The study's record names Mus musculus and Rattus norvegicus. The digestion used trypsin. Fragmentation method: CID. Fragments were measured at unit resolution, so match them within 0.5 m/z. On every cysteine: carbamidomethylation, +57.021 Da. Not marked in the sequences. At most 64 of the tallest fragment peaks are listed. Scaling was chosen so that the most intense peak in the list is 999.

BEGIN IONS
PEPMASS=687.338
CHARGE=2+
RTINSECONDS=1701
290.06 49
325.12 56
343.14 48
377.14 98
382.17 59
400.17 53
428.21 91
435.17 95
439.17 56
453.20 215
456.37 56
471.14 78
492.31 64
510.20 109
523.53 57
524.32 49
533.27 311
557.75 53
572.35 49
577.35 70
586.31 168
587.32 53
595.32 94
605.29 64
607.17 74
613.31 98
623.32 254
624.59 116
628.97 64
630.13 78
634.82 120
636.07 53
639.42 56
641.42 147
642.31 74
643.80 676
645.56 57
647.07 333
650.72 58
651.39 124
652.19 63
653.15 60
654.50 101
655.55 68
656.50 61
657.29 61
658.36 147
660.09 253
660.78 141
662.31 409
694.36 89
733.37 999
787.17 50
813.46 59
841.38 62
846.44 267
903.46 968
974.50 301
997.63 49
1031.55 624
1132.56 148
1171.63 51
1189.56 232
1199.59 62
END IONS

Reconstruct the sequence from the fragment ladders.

Charge 2+ and m/z 687.338 put the neutral mass of the precursor at 1372.661 Da.

From the C-terminus, the y series, with water plus one proton (19.018) as its origin:
y2 290.06: +271.04 = tentatively D + R, order unknown
y3 377.14: +87.08 = S
y? 533.27: +156.13 = tentatively R, or G + V, order unknown
y? 662.31: +129.04 = E
y? 733.37: +71.06 = A
y? 846.44: +113.07 = L/I
y? 903.46: +57.02 = G
y? 974.50: +71.04 = A
y? 1031.55: +57.05 = G
y? 1132.56: +101.01 = T
y? 1189.56: +57.00 = G
What is left from the last y ion to MH+: 184.11 = tentatively A + L/I, or P + S, order unknown

The b series is read from the N-terminus and starts from a proton (1.007):
b? 343.14: +342.13 = tentatively R + W, order unknown
b? 400.17: +57.03 = G
b? 471.14: +70.97 = A
b? 641.42: +170.28 = tentatively A + V, or G + L/I, order unknown
b? 841.38: +199.96 = tentatively A + E, or L/I + S, or T + V, order unknown
b? 997.63: +156.25 = tentatively R, or G + V, order unknown
b? 1199.59: +201.96 = tentatively A + M, or D + S, or T + T, order unknown
Gap between the last b ion and the whole peptide (MH+, less water): 156.07 = R

The complement of y 290.06 lies 114.97 from b 1199.59: D

Reading, N- to C-terminus: [gap 184.11]GTGAGLAE[gap 156.25]SDR (unresolved stretches are given as masses). Leu and Ile weigh the same, so both are written L.

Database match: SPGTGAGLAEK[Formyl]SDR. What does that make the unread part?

Gap 184.11 -> SP (184.085)
Gap 156.25 -> K[Formyl] (156.090)
Calculated mass 1372.658 Da; observed 1372.661 Da.

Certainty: good, 90%
Peak annotations:
| m/z | ion |
|---|---|
| 733.37 | y6 |
| 903.46 | y8 |
| 643.80 | y13(2+) |
| 1031.55 | y10 |
| 662.31 | y5 |
| 533.27 | y4 |
| 974.50 | y9 |
| 846.44 | y7 |
| 623.32 | b8-H2O |
| 1189.56 | y12 |
| 453.20 | b6-H2O |
| 586.31 | y12-H2O(2+) |
| 1132.56 | y11 |
| 641.42 | b8 |
| 634.82 | y13-H2O(2+) |
| 510.20 | b7-H2O |
| 613.31 | a8 |
| 377.14 | y3 |
| 595.32 | y12(2+) |
| 694.36 | b9-H2O |
| 471.14 | b6 |
| 642.31 | b8+i |
| 1199.59 | b13 |
| 841.38 | b10 |
| 813.46 | a10 |
| 382.17 | b5-H2O |
| 325.12 | b4-H2O |
| 400.17 | b5 |
| 997.63 | b11 |
| 290.06 | y2 |
| 343.14 | b4 |